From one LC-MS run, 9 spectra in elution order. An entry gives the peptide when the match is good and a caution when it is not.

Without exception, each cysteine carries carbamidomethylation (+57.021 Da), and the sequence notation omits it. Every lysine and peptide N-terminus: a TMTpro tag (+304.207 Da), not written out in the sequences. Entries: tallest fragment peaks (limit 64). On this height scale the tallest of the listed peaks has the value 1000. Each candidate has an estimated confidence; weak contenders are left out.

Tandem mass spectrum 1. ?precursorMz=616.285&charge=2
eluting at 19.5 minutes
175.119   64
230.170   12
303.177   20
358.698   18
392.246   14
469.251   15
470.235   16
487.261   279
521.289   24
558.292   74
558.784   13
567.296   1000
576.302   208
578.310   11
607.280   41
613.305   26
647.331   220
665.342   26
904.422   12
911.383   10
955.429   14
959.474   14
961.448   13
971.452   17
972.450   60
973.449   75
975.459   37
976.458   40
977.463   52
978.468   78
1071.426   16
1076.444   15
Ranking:
1) SEGS(+79.97)PSQR	0.99
Peak labels:
175.119: y1+
303.177: y2+
392.246: b1+
469.251: y4-H2O+
470.235: y4-NH3+
487.261: y4+
521.289: b2+
567.296: p-H3PO4++
578.310: b3+
607.280: p-H2O++
613.305: y6-H3PO4+
647.331: b4-H3PO4+
911.383: b6-H2O+
959.474: b7-H3PO4+

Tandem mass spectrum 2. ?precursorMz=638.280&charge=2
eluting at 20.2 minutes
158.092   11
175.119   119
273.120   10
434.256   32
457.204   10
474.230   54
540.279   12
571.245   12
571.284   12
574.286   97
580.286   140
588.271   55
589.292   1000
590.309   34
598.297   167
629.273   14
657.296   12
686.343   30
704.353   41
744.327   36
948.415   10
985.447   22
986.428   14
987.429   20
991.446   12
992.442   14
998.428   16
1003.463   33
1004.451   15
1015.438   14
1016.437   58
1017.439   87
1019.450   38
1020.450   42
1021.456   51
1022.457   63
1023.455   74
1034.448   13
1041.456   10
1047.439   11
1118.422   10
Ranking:
1) ESS(+79.97)NPSDR	0.80
2) ES(+79.97)SNPSDR	0.20
The site of the modification is ambiguous.
Peak labels under the best match:
158.092: y1-NH3+
175.119: y1+
273.120: y2-NH3+
434.256: b1+
457.204: y4-NH3+
474.230: y4+
571.245: y5-NH3+
588.271: y5+
589.292: p-H3PO4++
590.309: b3-H3PO4+
629.273: p-H2O++
657.296: y6-H3PO4+
704.353: b4-H3PO4+
744.327: y7-H3PO4+
1003.463: b7-H3PO4+

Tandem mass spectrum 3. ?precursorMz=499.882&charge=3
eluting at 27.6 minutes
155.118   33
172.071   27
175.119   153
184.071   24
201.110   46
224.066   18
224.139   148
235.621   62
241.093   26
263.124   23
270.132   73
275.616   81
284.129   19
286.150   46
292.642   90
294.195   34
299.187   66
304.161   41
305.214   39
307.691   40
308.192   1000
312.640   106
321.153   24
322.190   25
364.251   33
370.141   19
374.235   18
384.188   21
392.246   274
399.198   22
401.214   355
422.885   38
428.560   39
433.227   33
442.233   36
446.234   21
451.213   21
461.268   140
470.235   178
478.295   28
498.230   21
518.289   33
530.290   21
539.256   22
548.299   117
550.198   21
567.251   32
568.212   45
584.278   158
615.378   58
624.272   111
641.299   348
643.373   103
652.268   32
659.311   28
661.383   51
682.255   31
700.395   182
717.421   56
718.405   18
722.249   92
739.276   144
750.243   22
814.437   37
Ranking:
1) SS(+79.97)SLGNS(+79.97)PER	0.75
2) SSS(+79.97)LGNS(+79.97)PER	0.20
3) S(+79.97)SSLGNS(+79.97)PER	0.05
The site of the modification is ambiguous.
Peak labels under the best match:
172.071: internal-GN
175.119: y1+
201.110: y3++
235.621: y4-H3PO4++
286.150: y2-H2O+
292.642: y5-H3PO4++
304.161: y2+
305.214: tag ion
321.153: y6-H3PO4++
364.251: a1+
370.141: y6++
384.188: y3-NH3+
392.246: b1+
401.214: y3+
461.268: b2-H3PO4+
470.235: y4-H3PO4+
548.299: b3-H3PO4+
550.198: y4-H2O+
568.212: y4+
584.278: y5-H3PO4+
641.299: y6-H3PO4+
661.383: b4-H3PO4+
682.255: y5+
718.405: b5-H3PO4+
722.249: y6-NH3+
739.276: y6+

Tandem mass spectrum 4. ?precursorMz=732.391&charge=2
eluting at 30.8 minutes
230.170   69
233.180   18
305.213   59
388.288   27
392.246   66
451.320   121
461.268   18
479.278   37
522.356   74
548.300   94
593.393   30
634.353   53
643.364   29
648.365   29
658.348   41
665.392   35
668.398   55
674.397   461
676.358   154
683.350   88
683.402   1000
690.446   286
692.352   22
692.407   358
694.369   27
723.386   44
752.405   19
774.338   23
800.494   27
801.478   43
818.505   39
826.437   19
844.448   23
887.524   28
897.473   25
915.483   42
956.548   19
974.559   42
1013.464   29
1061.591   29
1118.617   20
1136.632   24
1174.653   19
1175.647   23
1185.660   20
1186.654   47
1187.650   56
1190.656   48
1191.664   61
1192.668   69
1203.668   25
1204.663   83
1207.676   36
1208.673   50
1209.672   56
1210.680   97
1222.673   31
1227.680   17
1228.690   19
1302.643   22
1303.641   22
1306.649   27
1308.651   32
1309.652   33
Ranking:
1) SSS(+79.97)QPAAK	0.98
Peak labels:
305.213: tag ion
392.246: b1+
451.320: y1+
461.268: b2-H2O+
479.278: b2+
522.356: y2+
548.300: b3-H3PO4+
593.393: y3+
676.358: b4-H3PO4+
683.402: p-H3PO4++
690.446: y4+
723.386: p-H2O++
774.338: b4+
801.478: y5-NH3+
818.505: y5+
844.448: b6-H3PO4+
887.524: y6-H3PO4+
915.483: b7-H3PO4+
974.559: y7-H3PO4+
1013.464: b7+

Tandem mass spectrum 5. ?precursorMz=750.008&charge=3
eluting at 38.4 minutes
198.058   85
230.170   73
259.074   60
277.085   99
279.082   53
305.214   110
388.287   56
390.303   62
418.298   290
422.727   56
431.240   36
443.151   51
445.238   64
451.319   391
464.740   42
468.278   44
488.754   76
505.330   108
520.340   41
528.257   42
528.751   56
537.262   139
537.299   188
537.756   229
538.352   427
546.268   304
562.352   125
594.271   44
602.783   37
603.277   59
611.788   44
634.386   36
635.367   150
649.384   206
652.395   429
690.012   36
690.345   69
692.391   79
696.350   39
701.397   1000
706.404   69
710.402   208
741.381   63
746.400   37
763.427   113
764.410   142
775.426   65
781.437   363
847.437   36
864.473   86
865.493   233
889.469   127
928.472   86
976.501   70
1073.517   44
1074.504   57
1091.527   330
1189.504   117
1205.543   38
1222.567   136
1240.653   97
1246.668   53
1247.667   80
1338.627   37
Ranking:
1) ISGSGS(+79.97)NSDMM(+15.99)ENSK	0.98
Peak labels:
259.074: internal-M(+15.99)E-H2O
277.085: internal-M(+15.99)E
279.082: internal-MM(+15.99)
305.214: tag ion
390.303: a1+
418.298: b1+
451.319: y1+
464.740: y5++
505.330: b2+
520.340: y2-H2O+
538.352: y2+
562.352: b3+
634.386: y3-H2O+
635.367: y3-NH3+
649.384: b4+
652.395: y3+
706.404: b5+
763.427: y4-H2O+
764.410: y4-NH3+
775.426: b6-H3PO4+
781.437: y4+
864.473: y5-CH4SO+
889.469: b7-H3PO4+
928.472: y5+
976.501: b8-H3PO4+
1091.527: b9-H3PO4+
1189.504: b9+
1222.567: b10-H3PO4+

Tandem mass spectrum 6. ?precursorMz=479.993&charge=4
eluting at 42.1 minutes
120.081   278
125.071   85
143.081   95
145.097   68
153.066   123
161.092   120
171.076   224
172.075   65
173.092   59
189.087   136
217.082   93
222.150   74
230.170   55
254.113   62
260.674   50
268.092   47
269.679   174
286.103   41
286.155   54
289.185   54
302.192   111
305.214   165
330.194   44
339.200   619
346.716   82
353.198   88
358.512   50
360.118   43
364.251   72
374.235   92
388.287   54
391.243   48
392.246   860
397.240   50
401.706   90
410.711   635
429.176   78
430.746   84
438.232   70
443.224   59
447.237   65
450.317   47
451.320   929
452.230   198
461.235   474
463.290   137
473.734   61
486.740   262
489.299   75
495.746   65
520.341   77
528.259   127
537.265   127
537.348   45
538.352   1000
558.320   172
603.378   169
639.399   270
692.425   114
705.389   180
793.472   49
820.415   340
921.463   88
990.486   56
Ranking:
1) SPS(+79.97)FDTSTATSK	0.95
Peak labels:
120.081: Imm-F
145.097: internal-TA-CO
161.092: internal-TS-CO
171.076: internal-TS-H2O
173.092: internal-TA
189.087: internal-TS
217.082: internal-DT
260.674: y2-H2O++
269.679: y2++
305.214: tag ion
346.716: y4-H2O++
364.251: a1+
392.246: b1+
397.240: y5-H2O++
451.320: y1+
489.299: b2+
520.341: y2-H2O+
538.352: y2+
558.320: b3-H3PO4+
639.399: y3+
692.425: y4-H2O+
705.389: b4-H3PO4+
793.472: y5-H2O+
820.415: b5-H3PO4+
921.463: b6-H3PO4+

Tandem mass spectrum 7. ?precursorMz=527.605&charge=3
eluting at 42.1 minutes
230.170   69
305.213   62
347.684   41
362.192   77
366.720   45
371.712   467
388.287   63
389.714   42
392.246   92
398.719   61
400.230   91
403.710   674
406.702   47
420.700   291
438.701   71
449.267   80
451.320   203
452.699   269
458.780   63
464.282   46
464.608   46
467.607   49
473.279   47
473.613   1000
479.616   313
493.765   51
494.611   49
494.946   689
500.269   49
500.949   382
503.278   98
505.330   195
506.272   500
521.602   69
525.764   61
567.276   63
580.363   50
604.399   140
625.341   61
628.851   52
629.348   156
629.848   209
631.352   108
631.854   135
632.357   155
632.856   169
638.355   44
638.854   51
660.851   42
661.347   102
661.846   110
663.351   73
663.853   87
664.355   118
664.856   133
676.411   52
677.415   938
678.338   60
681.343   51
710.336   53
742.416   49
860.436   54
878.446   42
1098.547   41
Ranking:
1) M(+15.99)DRT(+79.97)PEK	0.99
Peak labels:
305.213: tag ion
362.192: b3++
403.710: b4-H3PO4++
451.320: y1+
452.699: b4++
458.780: y5-H3PO4++
494.946: p-H3PO4+++
503.278: b2-CH4SO+
506.272: p-CH4SO+++
521.602: p-H2O+++
567.276: b2+
580.363: y2+
677.415: y3+

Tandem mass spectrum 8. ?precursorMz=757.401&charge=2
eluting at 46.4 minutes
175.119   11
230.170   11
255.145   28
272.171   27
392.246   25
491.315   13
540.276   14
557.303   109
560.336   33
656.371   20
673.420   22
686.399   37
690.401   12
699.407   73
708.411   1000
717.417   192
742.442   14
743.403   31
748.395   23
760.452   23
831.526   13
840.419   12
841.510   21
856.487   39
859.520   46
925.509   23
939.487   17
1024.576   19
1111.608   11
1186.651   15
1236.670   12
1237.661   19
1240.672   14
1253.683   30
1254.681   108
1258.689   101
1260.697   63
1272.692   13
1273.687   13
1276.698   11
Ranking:
1) SVS(+79.97)ISVPSTPR	0.99
Peak labels:
175.119: y1+
255.145: y2-NH3+
272.171: y2+
392.246: b1+
491.315: b2+
540.276: y5-NH3+
557.303: y5+
560.336: b3-H3PO4+
656.371: y6+
673.420: b4-H3PO4+
708.411: p-H3PO4++
743.403: y7+
748.395: p-H2O++
760.452: b5-H3PO4+
840.419: b5-H2O+
856.487: y8+
859.520: b6-H3PO4+
925.509: y9-H3PO4+
939.487: b6-H2O+
1024.576: y10-H3PO4+

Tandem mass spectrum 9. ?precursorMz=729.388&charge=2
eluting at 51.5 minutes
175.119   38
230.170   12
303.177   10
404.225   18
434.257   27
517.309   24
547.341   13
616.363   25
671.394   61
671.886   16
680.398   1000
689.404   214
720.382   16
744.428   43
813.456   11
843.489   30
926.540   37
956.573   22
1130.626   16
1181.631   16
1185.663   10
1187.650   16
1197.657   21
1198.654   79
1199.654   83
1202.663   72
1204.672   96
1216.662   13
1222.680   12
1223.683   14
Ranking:
1) ELS(+79.97)QVLTQR	0.99
Peak labels:
175.119: y1+
303.177: y2+
404.225: y3+
434.257: b1+
517.309: y4+
547.341: b2+
616.363: b3-H3PO4+
680.398: p-H3PO4++
720.382: p-H2O++
744.428: y6+
813.456: y7-H3PO4+
843.489: b5-H3PO4+
926.540: y8-H3PO4+
956.573: b6-H3PO4+

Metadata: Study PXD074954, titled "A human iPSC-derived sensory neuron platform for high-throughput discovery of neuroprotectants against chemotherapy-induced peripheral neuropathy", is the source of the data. The sample under study is from Homo sapiens. Sample conditions: run type: fraction series; extract: Fe-NTA phosphopeptide enrichment; fraction: 18. The digesting enzyme was trypsin. MS instrument: Orbitrap Ascend | fragmentation: HCD.